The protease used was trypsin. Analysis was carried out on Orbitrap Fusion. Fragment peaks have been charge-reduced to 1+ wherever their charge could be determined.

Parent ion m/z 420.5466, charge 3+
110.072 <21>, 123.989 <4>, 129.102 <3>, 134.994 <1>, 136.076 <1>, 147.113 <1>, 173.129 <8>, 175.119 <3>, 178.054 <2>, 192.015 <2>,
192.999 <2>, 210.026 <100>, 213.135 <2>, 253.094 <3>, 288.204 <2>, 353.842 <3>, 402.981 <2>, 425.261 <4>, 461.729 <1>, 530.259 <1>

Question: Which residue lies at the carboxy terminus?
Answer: The residue is arginine (R).

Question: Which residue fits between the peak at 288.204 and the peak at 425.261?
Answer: Observed 137.057, residue mass 137.059, matched to histidine (H).

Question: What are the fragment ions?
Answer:
- 175.119: y1
- 288.204: y2
- 425.261: y3
- 213.135: y3^2
- 461.729: y8^2
- 530.259: y9^2
- 353.842: y9^3
- 173.129: a2
- 110.072: immonium H

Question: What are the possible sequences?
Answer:
#1 SLHDTSGHHLR, high